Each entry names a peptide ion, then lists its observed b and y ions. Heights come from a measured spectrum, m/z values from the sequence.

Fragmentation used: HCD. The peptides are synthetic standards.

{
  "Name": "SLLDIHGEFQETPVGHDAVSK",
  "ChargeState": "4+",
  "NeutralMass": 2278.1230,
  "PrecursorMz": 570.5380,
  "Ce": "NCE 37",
  "data": [[147.113, 285, "y1"], [201.123, 810, "b2"], [234.145, 473, "y2"], [328.672, 86, "y6++"], [333.213, 49, "y3"], [357.182, 129, "y7++"], [404.250, 178, "y4"], [406.717, 127, "y8++"], [455.243, 667, "y9++"], [505.767, 132, "y10++"], [519.277, 260, "y5"], [579.945, 33, "y16+++"], [634.318, 27, "y12++"], [656.336, 192, "y6"], [713.358, 866, "y7"], [812.404, 496, "b15++"], [812.426, 496, "y8"], [865.441, 73, "b8"], [869.413, 39, "y16++"], [909.479, 999, "y9"], [1010.527, 131, "y10"], [1012.510, 43, "b9"], [1139.569, 65, "y11"], [1140.568, 52, "b10"]]
}

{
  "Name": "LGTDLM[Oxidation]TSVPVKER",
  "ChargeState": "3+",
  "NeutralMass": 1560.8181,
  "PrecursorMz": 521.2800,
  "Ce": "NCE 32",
  "data": [[171.113, 127, "b2"], [175.119, 76, "y1"], [272.160, 29, "b3"], [304.162, 41, "y2"], [314.692, 370, "y5++"], [364.227, 24, "y6++"], [387.187, 57, "b4"], [407.743, 10, "y7++"], [432.257, 121, "y3"], [458.267, 58, "y8++"], [531.325, 82, "y4"], [531.784, 138, "y9++"], [588.326, 135, "y10++"], [628.378, 999, "y5"], [645.840, 116, "y11++"], [696.364, 116, "y12++"], [724.874, 283, "y13++"], [727.446, 112, "y6"], [748.355, 7, "b7"], [814.478, 146, "y7"], [835.387, 8, "b8"], [915.526, 199, "y8"], [1062.561, 58, "y9"], [1175.645, 6, "y10"]]
}

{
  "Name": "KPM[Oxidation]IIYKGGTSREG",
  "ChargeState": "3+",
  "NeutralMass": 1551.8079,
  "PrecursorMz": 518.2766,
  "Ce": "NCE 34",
  "data": [[181.095, 36, "y3++"], [226.155, 33, "b2"], [275.135, 20, "y5++"], [303.646, 5, "y6++"], [361.183, 10, "y3"], [373.190, 11, "b3"], [396.204, 113, "y8++"], [448.215, 57, "y4"], [474.273, 16, "b8++"], [477.736, 30, "y9++"], [486.274, 72, "b4"], [534.278, 28, "y10++"], [549.263, 53, "y5"], [590.820, 43, "y11++"], [599.359, 122, "b5"], [606.284, 168, "y6"], [663.306, 999, "y7"], [712.864, 188, "y13++"], [762.422, 105, "b6"], [791.401, 150, "y8"], [890.517, 8, "b7"], [954.464, 98, "y9"], [1067.548, 35, "y10"], [1180.632, 24, "y11"]]
}

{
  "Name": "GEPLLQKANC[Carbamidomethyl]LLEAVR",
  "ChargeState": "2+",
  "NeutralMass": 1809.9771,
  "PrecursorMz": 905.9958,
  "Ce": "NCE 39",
  "data": [[175.119, 465, "y1"], [187.071, 175, "b2"], [274.187, 73, "y2"], [284.124, 474, "b3"], [345.224, 380, "y3"], [397.208, 191, "b4"], [474.267, 166, "y4"], [510.292, 92, "b5"], [587.351, 201, "y5"], [638.351, 24, "b6"], [700.435, 153, "y6"], [812.964, 31, "y14++"], [860.466, 203, "y7"], [974.509, 437, "y8"], [1045.546, 999, "y9"], [1173.641, 705, "y10"], [1301.699, 521, "y11"], [1414.783, 268, "y12"], [1527.868, 77, "y13"], [1624.920, 21, "y14"]]
}

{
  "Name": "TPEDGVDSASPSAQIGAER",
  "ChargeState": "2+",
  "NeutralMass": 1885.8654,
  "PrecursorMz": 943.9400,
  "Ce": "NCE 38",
  "data": [[175.119, 225, "y1"], [199.108, 346, "b2"], [304.162, 42, "y2"], [328.150, 137, "b3"], [375.199, 40, "y3"], [432.220, 261, "y4"], [443.177, 148, "b4"], [464.746, 24, "y9++"], [500.199, 108, "b5"], [545.304, 165, "y5"], [599.267, 50, "b6"], [673.363, 100, "y6"], [714.294, 81, "b7"], [744.400, 95, "y7"], [801.326, 7, "b8"], [831.432, 97, "y8"], [872.363, 10, "b9"], [893.416, 28, "y18++"], [928.485, 999, "y9"], [959.395, 8, "b10"], [1015.517, 595, "y10"], [1086.554, 342, "y11"], [1173.586, 608, "y12"], [1288.613, 628, "y13"], [1387.681, 99, "y14"], [1444.703, 173, "y15"], [1559.730, 94, "y16"], [1688.772, 24, "y17"]]
}

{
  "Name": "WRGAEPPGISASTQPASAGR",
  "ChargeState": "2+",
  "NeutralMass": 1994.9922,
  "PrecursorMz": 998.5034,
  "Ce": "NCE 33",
  "data": [[175.119, 54, "y1"], [303.178, 25, "y3"], [343.188, 123, "b2"], [558.299, 113, "y6"], [600.289, 999, "b5"], [698.863, 291, "y15++"], [874.438, 33, "y9"], [964.500, 46, "b9"], [1032.507, 78, "y11"], [1396.718, 771, "y15"], [1438.707, 121, "b14"]]
}

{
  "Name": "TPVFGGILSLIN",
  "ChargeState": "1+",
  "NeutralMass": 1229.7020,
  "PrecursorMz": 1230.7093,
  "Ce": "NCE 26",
  "data": [[199.108, 39, "b2"], [298.176, 104, "b3"], [445.245, 127, "b4"], [446.261, 21, "y4"], [502.266, 104, "b5"], [559.287, 260, "b6"], [672.372, 999, "b7"], [785.456, 714, "b8"], [786.472, 26, "y8"], [872.488, 387, "b9"], [933.540, 61, "y9"], [985.572, 528, "b10"], [1098.656, 514, "b11"], [1129.662, 28, "y11"]]
}

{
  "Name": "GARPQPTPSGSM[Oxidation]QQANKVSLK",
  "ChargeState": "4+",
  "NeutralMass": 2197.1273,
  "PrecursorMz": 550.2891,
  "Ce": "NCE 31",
  "data": [[129.066, 18, "b2"], [147.113, 63, "y1"], [191.614, 5, "b4++"], [255.643, 76, "b5++"], [260.197, 30, "y2"], [285.167, 63, "b3"], [304.169, 68, "b6++"], [347.229, 94, "y3"], [354.693, 320, "b7++"], [382.220, 31, "b4"], [403.219, 4, "b8++"], [446.297, 37, "y4"], [497.593, 139, "y14+++"], [508.298, 3, "y9++"], [510.278, 637, "b5"], [518.762, 5, "b11++"], [531.275, 5, "y15+++"], [563.626, 4, "y16+++"], [574.392, 19, "y5"], [581.816, 14, "y10++"], [592.280, 8, "b12++"], [625.332, 18, "y11++"], [653.843, 88, "y12++"], [697.359, 158, "y13++"], [708.379, 106, "b7"], [714.376, 199, "y20+++"], [745.885, 999, "y14++"], [759.472, 60, "y7"], [796.409, 20, "y15++"], [844.935, 11, "y16++"], [887.531, 24, "y8"], [1015.589, 17, "y9"], [1162.625, 6, "y10"], [1306.678, 6, "y12"]]
}